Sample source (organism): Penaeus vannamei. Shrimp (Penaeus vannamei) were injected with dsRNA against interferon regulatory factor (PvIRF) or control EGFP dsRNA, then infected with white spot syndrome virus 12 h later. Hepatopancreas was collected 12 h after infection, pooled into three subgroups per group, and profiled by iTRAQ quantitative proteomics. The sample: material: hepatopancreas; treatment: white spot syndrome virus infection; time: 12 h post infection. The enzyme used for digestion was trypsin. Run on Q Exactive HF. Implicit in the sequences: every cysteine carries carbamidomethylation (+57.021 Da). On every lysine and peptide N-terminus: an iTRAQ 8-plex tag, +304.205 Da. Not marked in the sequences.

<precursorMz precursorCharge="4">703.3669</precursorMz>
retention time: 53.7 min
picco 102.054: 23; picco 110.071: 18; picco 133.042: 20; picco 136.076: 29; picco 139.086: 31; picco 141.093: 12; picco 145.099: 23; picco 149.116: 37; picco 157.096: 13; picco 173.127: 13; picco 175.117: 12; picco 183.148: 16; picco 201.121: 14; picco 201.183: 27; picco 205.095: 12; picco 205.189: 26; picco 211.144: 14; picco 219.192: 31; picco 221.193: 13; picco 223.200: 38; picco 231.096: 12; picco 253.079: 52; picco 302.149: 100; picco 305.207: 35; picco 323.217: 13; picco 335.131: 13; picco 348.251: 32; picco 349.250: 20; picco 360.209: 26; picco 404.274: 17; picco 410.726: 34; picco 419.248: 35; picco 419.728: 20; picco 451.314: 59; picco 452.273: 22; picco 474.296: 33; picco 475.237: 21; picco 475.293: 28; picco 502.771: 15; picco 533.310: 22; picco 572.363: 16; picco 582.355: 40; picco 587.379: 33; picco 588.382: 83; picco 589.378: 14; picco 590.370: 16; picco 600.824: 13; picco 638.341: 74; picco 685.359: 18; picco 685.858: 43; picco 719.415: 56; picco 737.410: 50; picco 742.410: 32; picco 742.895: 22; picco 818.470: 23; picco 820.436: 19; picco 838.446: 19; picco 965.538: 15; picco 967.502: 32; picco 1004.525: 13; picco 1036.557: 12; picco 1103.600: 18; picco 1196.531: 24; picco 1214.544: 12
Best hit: FGEVTECSILGNYAFVHMK
Estimated probability: 99%
Modified residues: only the fixed ones; Chemical formula: C113[13C]14H196N30[15N]2O35S2; Theoretical neutral mass: 2809.4393 Da; Error: -0.3 ppm; Intensity explained: 38%; Bond coverage: 13 of 18; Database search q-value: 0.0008; Taxon: Penaeus vannamei; Measured neutral mass: 2809.438 Da; Residues the ladder does not order: G2-E3, C7-S8, G11-A14
Explained peaks: imm E = 102.05; imm H = 110.07; imm C(cam) = 133.04; imm Y = 136.08; int. GNY = 335.13; y3++ = 360.21; y1 = 451.31; b1 = 452.27; y2 = 582.36; b3 = 638.34; y9++ = 685.86; y3 = 719.42; b4 = 737.41; y10++ = 742.41; y4 = 818.47; b5-H2O = 820.44; b5 = 838.45; y5 = 965.54; b6 = 967.50; b8-H2O = 1196.53; b8 = 1214.54